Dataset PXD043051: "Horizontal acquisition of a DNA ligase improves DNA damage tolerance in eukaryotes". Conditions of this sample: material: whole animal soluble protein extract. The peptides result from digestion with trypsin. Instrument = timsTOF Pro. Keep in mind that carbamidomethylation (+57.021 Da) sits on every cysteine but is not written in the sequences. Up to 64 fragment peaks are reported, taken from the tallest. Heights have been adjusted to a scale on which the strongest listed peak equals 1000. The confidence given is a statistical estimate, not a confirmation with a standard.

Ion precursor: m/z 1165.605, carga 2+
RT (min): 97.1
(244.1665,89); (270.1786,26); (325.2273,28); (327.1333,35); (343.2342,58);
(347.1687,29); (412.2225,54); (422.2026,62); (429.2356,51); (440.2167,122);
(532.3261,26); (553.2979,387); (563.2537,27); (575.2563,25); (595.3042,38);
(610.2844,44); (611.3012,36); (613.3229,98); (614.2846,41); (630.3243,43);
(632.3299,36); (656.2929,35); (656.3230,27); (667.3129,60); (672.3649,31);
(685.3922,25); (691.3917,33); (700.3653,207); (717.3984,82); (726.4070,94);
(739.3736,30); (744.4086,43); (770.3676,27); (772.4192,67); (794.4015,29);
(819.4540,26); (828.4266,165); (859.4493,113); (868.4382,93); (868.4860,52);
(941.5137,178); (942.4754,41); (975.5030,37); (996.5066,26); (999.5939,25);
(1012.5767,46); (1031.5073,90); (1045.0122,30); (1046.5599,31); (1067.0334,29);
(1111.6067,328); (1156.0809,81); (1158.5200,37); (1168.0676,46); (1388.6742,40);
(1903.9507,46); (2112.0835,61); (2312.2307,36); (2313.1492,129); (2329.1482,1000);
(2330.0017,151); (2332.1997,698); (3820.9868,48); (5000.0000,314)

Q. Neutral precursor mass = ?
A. The value is 2329.195 Da, the product of (m/z − 1.00728) and 2.

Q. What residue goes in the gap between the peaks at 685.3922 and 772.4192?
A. The gap amounts to 87.0270; the matching residue is serine (S) at residue mass 87.0320.

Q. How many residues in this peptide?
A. 20 residues in total.

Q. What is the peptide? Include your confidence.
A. (-17.03)-QQSLLFQIDYPEISDNIVPK, very strong, 99%

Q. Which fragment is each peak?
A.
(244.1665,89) [y2]; (270.1786,26) [?]; (325.2273,28) [y3-H2O]; (327.1333,35) [b3]; (343.2342,58) [y3];
(347.1687,29) [?]; (412.2225,54) [a4]; (422.2026,62) [b4-H2O]; (429.2356,51) [?]; (440.2167,122) [b4];
(532.3261,26) [?]; (553.2979,387) [b5]; (563.2537,27) [?]; (575.2563,25) [?]; (595.3042,38) [?];
(610.2844,44) [?]; (611.3012,36) [?]; (613.3229,98) [?]; (614.2846,41) [?]; (630.3243,43) [?];
(632.3299,36) [?]; (656.2929,35) [internal PEISDN]; (656.3230,27) [?]; (667.3129,60) [?]; (672.3649,31) [?];
(685.3922,25) [y6]; (691.3917,33) [?]; (700.3653,207) [b6]; (717.3984,82) [?]; (726.4070,94) [?];
(739.3736,30) [?]; (744.4086,43) [?]; (770.3676,27) [?]; (772.4192,67) [y7]; (794.4015,29) [?];
(819.4540,26) [?]; (828.4266,165) [b7]; (859.4493,113) [?]; (868.4382,93) [?]; (868.4860,52) [y8-NH3];
(941.5137,178) [b8]; (942.4754,41) [?]; (975.5030,37) [?]; (996.5066,26) [?]; (999.5939,25) [?];
(1012.5767,46) [?]; (1031.5073,90) [?]; (1045.0122,30) [?]; (1046.5599,31) [?]; (1067.0334,29) [?];
(1111.6067,328) [y10]; (1156.0809,81) [?]; (1158.5200,37) [?]; (1168.0676,46) [?]; (1388.6742,40) [?];
(1903.9507,46) [?]; (2112.0835,61) [?]; (2312.2307,36) [?]; (2313.1492,129) [?]; (2329.1482,1000) [?];
(2330.0017,151) [?]; (2332.1997,698) [?]; (3820.9868,48) [?]; (5000.0000,314) [?]